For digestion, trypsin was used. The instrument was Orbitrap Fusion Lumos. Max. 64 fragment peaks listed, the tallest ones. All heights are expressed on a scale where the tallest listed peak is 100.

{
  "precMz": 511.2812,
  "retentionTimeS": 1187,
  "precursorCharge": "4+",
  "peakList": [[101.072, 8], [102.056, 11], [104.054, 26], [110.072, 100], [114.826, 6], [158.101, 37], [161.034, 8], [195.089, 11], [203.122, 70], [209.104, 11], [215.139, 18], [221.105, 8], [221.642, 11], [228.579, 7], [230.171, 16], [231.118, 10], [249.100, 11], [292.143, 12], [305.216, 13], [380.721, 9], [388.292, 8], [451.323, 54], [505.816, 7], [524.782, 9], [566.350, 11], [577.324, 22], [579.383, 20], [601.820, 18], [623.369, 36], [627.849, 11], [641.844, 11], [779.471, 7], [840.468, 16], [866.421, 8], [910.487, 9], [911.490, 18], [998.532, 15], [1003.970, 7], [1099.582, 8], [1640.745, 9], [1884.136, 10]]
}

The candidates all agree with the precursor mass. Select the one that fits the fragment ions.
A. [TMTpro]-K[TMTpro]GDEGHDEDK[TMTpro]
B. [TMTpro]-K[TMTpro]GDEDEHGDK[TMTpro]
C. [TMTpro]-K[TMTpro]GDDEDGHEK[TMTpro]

Candidate B: [TMTpro]-K[TMTpro]GDEDEHGDK[TMTpro]. Looking at matched b and y ions, we get 2 for A, 6 for B and 2 for C.

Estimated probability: 0.99
Assignments: 102.056: imm(E), 110.072: imm(H), 305.216: intact tag, 380.721: y4^2, 451.323: y1, 566.350: y2, 577.324: b5^2, 623.369: y3, 641.844: b6^2